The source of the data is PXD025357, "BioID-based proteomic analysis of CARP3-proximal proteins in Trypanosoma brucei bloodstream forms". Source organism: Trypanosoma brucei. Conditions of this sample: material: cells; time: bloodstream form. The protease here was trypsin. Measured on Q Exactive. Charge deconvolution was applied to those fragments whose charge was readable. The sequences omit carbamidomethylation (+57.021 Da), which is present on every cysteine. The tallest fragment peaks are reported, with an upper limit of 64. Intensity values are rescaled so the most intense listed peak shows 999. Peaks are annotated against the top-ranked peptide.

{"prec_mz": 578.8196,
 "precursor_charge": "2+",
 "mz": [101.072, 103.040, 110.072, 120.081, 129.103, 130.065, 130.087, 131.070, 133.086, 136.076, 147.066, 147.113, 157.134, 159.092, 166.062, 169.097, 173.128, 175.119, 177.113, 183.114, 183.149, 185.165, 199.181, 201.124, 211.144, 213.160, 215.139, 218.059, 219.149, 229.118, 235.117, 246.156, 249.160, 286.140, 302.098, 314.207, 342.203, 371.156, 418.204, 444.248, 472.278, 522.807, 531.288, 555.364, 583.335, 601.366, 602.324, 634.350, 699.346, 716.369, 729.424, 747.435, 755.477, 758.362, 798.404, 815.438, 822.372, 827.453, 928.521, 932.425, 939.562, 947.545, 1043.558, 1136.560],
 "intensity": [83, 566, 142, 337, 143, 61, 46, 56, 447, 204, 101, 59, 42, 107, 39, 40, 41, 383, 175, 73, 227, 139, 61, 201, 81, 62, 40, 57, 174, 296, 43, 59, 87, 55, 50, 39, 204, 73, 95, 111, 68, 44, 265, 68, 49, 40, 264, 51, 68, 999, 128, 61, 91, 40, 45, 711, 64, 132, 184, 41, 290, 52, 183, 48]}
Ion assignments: 175.119 (y1+); 418.204 (y3+); 531.288 (y4+); 602.324 (y5+); 716.369 (y6+); 815.438 (y7+); 928.521 (y8+); 1043.558 (y9+); 229.118 (b2+); 342.203 (b3+); 699.346 (y6-NH3+); 798.404 (y7-NH3+); 201.124 (a2+); 314.207 (a3+); 185.165 (int IV-CO); 213.160 (int IV); 101.072 (imm Q)
Suggested sequence: LDIVNALQDR - firm
PTMs: none
Elemental formula: C49H85N15O17
Calculated mass: 1155.6248 Da
Precursor error: -0.1 ppm
Share of listed intensity explained: 45%
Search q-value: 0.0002
Source protein: Uncharacterized protein (Tb11.1380, Q4FKA8)
Protein positions: 145-154
Precursor neutral mass: 1155.625 Da
Order not fixed by the main ion series: Q8-D9